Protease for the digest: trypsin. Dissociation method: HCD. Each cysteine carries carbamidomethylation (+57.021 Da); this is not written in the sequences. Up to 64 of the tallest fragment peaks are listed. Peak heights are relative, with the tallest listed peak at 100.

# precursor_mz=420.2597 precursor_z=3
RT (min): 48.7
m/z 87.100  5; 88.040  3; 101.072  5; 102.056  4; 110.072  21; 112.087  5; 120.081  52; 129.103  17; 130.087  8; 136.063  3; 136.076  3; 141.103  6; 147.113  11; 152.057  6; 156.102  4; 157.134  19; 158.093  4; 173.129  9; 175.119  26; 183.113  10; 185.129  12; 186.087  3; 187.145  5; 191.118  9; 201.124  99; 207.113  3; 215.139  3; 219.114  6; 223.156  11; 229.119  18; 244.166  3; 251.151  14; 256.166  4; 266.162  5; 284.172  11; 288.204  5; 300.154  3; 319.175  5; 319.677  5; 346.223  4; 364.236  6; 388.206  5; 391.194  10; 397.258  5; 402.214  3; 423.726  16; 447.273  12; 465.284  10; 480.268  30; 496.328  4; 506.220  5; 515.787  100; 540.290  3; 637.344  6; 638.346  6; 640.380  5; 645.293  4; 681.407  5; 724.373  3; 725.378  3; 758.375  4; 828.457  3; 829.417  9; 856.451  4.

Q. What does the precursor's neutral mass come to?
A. Neutral mass = 3 × (m/z − 1.00728) = 1257.757 Da.

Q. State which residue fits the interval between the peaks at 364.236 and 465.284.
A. That is a gap of 101.048, so it matches threonine (T) (residue mass 101.048).

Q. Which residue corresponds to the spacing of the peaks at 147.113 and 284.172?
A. The peaks are 137.059 apart, matching histidine (H) with residue mass 137.059.

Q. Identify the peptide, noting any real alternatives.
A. HIITLGQVIHK
Estimated confidence: 0.99

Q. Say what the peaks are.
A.
m/z 101.072: immonium Q
m/z 110.072: immonium H
m/z 129.103: y(1)-18
m/z 130.087: y(1)-17
m/z 147.113: y(1)
m/z 223.156: a(2)
m/z 251.151: b(2)
m/z 266.162: y(2)-18
m/z 284.172: y(2)
m/z 346.223: b(3)-18
m/z 364.236: b(3)
m/z 397.258: y(3)
m/z 447.273: b(4)-18
m/z 465.284: b(4)
m/z 496.328: y(4)
m/z 681.407: y(6)

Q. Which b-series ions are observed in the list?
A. b2, b3 and b4.

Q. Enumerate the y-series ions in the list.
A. y1, y2, y3, y4 and y6.

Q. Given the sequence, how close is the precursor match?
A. The expected m/z is 420.2592, making the error +1.2 ppm.

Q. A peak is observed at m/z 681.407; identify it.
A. The peak at m/z 681.407 belongs to y(6), i.e. the last 6 residues (GQVIHK), charge 1+.